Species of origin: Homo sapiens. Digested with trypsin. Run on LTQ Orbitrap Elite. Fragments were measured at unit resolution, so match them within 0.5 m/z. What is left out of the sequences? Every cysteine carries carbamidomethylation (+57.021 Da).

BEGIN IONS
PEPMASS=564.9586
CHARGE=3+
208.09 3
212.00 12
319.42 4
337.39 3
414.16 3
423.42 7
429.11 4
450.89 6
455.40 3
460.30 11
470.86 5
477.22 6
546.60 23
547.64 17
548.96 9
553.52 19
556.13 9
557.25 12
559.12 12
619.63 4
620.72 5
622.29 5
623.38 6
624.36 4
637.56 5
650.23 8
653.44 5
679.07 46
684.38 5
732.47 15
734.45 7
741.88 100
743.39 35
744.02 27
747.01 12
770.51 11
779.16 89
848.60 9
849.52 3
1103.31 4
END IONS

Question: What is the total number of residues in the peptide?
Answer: 20 residues in total.

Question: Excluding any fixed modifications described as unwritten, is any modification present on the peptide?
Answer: Yes, modified as follows: a heavy SILAC label on K1, a heavy SILAC label on R10 and a heavy SILAC label on K20.

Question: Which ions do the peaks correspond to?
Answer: 208.09 b2, 212.00 y2, 414.16 b10-H2O^2+, 423.42 b10^2+, 556.13 y13-NH3^2+ or y13-H2O^2+, 559.12 precursor-H2O^3+, 619.63 b15^2+, 622.29 b8, 623.38 y7, 650.23 y16^2+, 679.07 b9 or y17^2+, 732.47 b18-H2O^2+, 743.39 y18^2+, 779.16 y19^2+

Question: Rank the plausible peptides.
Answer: {"K(+8.01)AEGGGGGGR(+10.01)PGAPAAGDGK(+8.01)": "99%"}